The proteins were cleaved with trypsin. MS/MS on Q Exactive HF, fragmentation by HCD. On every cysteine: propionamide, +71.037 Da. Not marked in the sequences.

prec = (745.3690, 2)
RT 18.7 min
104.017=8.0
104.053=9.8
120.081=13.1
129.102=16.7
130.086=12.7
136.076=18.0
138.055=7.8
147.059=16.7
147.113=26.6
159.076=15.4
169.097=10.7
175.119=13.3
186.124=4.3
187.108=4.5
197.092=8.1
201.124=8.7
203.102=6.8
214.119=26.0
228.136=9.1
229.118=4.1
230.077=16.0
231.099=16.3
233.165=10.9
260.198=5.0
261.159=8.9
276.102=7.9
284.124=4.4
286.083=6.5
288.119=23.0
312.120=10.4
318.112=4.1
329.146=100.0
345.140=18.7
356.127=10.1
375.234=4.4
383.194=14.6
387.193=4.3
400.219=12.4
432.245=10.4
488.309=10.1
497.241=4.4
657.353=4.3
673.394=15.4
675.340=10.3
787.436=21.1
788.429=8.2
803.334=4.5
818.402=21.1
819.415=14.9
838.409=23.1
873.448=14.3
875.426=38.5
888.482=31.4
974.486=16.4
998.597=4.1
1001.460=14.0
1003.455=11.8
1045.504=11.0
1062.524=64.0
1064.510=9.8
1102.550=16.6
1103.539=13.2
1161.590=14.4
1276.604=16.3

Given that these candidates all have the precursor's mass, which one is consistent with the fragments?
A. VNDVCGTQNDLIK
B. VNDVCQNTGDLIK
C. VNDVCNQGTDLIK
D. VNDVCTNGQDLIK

VNDVCTNGQDLIK, choice D. Counting the matched b and y ions gives 9 for A, 9 for B, 9 for C and 11 for D.

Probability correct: 99%
What each peak is: 147.113 = y1; 260.198 = y2; 488.309 = y4; 673.394 = y6; 787.436 = y7; 888.482 = y8; 1062.524 = y9; 1161.590 = y10; 1276.604 = y11; 214.119 = b2; 329.146 = b3; 129.102 = y1-H2O; 130.086 = y1-NH3; 1045.504 = y9-NH3; 197.092 = b2-NH3; 312.120 = b3-NH3; 186.124 = a2